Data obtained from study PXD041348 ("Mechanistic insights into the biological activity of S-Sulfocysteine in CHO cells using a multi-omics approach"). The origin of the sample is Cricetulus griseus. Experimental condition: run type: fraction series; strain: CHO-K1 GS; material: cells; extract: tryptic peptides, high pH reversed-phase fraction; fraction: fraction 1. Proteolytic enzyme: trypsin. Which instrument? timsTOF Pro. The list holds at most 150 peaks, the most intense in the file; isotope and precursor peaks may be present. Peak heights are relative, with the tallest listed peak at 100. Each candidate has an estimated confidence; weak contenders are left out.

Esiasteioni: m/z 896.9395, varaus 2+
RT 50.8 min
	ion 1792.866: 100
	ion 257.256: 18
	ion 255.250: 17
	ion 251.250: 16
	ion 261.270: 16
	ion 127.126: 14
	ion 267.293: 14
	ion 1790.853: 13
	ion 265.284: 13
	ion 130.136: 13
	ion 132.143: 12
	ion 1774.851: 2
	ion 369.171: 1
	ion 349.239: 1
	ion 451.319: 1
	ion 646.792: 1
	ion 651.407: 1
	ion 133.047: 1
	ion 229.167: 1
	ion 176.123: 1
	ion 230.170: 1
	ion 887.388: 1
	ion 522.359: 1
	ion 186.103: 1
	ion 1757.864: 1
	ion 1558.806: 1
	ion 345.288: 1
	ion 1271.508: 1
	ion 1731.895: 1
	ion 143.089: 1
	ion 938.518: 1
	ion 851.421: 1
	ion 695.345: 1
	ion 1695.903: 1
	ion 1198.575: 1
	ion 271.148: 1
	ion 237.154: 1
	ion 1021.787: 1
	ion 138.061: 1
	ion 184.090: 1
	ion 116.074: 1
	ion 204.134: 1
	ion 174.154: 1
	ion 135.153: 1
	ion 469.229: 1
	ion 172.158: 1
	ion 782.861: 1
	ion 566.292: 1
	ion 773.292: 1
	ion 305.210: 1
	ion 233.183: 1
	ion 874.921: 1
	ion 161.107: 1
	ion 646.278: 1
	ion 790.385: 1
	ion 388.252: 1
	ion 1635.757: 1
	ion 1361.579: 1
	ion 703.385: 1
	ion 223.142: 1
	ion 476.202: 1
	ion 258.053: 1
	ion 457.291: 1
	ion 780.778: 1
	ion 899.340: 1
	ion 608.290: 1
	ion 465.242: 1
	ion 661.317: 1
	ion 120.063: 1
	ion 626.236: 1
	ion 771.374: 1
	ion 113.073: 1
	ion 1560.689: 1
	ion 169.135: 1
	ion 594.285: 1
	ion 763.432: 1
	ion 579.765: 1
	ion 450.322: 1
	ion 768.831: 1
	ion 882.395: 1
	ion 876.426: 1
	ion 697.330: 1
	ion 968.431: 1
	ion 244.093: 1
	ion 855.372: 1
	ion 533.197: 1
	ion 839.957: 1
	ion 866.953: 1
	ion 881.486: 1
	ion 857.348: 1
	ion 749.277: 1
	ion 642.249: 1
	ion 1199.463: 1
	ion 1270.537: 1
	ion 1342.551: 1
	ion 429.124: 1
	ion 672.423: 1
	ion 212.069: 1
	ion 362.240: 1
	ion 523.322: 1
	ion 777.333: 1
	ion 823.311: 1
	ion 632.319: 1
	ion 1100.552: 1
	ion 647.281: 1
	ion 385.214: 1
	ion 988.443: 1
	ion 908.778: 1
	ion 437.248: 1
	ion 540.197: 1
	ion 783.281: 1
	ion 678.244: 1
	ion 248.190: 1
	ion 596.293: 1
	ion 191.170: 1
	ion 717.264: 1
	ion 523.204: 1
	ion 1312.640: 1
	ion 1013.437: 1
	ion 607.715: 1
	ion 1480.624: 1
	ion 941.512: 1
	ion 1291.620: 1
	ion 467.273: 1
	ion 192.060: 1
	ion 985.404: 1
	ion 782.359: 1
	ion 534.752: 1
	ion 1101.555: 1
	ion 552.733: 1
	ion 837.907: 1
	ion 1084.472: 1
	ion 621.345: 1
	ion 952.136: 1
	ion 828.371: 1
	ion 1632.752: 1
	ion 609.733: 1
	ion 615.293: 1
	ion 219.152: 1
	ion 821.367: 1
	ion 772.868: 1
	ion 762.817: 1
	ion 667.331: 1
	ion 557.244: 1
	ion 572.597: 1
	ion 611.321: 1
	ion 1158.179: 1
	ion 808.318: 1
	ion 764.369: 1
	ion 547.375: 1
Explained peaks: precursor 1792.866; reporter 127.126; reporter 130.136; reporter 132.143; y1 451.319; y3 651.407; y2 522.359; b8 1271.508; y6 938.518; b3 695.345; reporter 135.153; a2 566.292; b1 465.242; b2 594.285; b4 855.372; y5 881.486; b9 1342.551; a1 437.248; b6 1013.437; a3 667.331
Peptide call: (tmtpro)-C(cam)ETC(cam)GTEEAK(tmtpro) - about even, 60%